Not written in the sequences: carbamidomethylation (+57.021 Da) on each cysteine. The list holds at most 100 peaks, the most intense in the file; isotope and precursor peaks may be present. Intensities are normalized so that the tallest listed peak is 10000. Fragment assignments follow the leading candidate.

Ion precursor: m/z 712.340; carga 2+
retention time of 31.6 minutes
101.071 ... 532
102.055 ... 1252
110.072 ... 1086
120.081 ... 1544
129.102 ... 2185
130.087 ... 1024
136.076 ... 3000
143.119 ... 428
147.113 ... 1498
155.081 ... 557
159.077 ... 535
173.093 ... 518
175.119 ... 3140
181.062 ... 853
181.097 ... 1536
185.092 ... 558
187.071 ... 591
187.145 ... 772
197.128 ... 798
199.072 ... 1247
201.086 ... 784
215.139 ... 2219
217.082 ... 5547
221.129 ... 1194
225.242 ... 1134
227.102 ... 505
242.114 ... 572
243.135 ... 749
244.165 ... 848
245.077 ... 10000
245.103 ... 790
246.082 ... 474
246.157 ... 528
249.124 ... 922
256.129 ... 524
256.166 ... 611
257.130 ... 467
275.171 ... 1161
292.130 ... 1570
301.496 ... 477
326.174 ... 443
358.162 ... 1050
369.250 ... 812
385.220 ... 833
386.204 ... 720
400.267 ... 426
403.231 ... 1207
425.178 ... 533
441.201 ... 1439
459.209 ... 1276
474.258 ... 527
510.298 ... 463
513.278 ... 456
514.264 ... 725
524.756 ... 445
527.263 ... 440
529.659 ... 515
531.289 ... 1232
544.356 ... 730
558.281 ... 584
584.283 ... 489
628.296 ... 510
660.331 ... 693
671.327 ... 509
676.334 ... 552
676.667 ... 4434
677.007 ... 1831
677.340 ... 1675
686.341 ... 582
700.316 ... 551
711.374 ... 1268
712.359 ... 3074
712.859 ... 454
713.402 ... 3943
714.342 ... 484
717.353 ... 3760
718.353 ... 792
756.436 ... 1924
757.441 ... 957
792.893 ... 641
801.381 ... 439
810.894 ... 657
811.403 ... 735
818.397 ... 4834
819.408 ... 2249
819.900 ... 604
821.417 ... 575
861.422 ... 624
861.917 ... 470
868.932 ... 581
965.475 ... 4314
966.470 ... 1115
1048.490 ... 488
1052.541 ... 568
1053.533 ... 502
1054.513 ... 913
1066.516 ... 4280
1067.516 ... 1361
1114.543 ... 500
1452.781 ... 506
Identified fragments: Imm-Q (101.071); Imm-E (102.055); Imm-F (120.081); y1-H2O (129.102); y1-NH3 (130.087); y1 (147.113); int. TG (159.077); int. GE (187.071); int. IT-CO (187.145); int. IT-H2O (197.128); int. IT (215.139); a2 (217.082); int. TF-CO (221.129); int. EI (243.135); b2 (245.077); b2 M+1 (246.082); int. TF (249.124); y3 (275.171); b3 (358.162); y4-H2O (385.220); y4-NH3 (386.204); y4 (403.231); b4-H2O (441.201); b4 (459.209); y5-NH3 (514.264); y10-H2O 2+ (524.756); y5 (531.289); y6 (660.331); y7 (717.353); y7 M+1 (718.353); y8-NH3 (801.381); y8 (818.397); y8 M+1 (819.408); y9 (965.475); y9 M+1 (966.470); y10 (1066.516); y10 M+1 (1067.516)
Possible sequences:
1. DEITFTGEQQGAK (99%)
Mods: none | Cleavages seen: 10 of 12 | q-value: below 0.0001 | Neutral mass: 1422.665 Da | Residues whose order the peaks leave open: D1-E2, G11-A12

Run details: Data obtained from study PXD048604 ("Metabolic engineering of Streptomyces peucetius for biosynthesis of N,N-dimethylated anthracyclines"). This sample is of Streptomyces peucetius subsp. caesius origin. The enzyme used for digestion was trypsin. The instrument in this experiment was Q Exactive HF; ions were fragmented by HCD.